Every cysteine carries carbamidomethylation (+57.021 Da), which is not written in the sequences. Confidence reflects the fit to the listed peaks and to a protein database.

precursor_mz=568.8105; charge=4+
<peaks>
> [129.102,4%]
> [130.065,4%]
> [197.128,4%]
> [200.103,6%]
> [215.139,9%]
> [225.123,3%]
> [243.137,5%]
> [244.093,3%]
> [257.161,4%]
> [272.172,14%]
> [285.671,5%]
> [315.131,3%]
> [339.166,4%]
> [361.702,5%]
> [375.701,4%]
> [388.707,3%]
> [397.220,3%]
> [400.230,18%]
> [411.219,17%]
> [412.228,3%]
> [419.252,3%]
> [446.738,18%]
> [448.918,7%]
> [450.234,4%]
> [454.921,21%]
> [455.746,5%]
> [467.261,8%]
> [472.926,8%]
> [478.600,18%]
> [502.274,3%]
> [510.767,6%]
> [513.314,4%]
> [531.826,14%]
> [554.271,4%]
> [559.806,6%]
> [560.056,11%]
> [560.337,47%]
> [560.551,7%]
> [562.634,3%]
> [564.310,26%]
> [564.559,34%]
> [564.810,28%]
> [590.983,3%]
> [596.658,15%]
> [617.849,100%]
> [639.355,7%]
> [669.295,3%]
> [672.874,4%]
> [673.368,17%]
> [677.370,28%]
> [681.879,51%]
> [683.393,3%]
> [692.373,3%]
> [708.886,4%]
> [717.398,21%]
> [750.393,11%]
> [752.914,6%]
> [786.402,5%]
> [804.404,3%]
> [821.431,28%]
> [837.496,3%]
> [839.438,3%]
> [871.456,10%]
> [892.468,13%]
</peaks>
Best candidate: ELNKPWAAQDGPKPGLGLQPR
Match probability: 99%
Could also be: none
Elemental formula: C102H162N30O29
Theoretical neutral mass: 2271.2124 Da
Mass error: +0.2 ppm
Neutral mass: 2271.213 Da
Residues whose order the peaks leave open: E1-L2, P12-K13, P14-L16, P20-R21
Assigned peaks:
ion	m/z
internal AQ	200.103
a_2	215.139
b_2-H2O	225.123
b_2	243.137
internal QD	244.093
y_4++	257.161
y_2	272.172
y_5++	285.671
internal AQD	315.131
b_3-H2O	339.166
b_6-H2O++	375.701
y_3	400.230
b_7-H2O++	411.219
y_8++	419.252
b_8-H2O++	446.738
y_13+++	454.921
b_8++	455.746
b_4-H2O	467.261
y_14+++	478.600
b_9-H2O++	510.767
y_4	513.314
y_10++	531.826
internal PWAAQ	554.271
y_11++	560.337
y_16+++	564.310
precursor-NH3++++	564.559
precursor-NH3++++ 13C	564.810
y_17+++	596.658
y_12++	617.849
y_18+++	639.355
internal PWAAQD	669.295
y_13-H2O++	672.874
y_13-NH3++	673.368
y_19+++	677.370
y_13++	681.879
y_14-NH3++	708.886
y_14++	717.398
b_6-H2O	750.393
y_15++	752.914
b_15-H2O++	786.402
b_7-H2O	821.431
y_8	837.496
b_7	839.438
b_17-H2O++	871.456
b_8-H2O	892.468

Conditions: Sample conditions: run type: standard. The spectra were recorded with HCD fragmentation. The sample consists of synthetic peptides.